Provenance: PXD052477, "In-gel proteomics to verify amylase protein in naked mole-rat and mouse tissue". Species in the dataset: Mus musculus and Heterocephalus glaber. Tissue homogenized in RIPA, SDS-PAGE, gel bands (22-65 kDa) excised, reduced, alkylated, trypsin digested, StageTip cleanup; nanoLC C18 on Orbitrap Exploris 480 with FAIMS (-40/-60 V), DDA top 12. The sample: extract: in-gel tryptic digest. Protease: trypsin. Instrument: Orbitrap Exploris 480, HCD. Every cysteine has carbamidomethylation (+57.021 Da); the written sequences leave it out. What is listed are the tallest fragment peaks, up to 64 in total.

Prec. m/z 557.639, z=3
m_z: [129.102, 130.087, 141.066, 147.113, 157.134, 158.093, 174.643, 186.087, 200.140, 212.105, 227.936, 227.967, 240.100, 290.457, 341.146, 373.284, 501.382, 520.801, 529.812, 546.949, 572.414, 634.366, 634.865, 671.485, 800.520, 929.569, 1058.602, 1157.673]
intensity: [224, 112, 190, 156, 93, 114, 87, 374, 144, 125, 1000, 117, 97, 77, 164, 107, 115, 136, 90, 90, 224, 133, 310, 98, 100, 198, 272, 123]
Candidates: {"ANAEQVEEEVAKLLK": 0.99}
Intensity explained: 62%
Bonds covered: 10 of 14
Observed mass: 1669.895 Da
Ions assigned: 147.113 y1 | 373.284 y3 | 501.382 y4 | 572.414 y5 | 671.485 y6 | 800.520 y7 | 929.569 y8 | 1058.602 y9 | 529.812 y9^2 | 1157.673 y10 | 186.087 b2 | 129.102 y1-H2O | 130.087 y1-NH3 | 520.801 y9-H2O^2 | 634.366 y11-H2O^2 | 634.865 y11-NH3^2 | 240.100 b3-NH3 | 158.093 a2 | 200.140 AK internal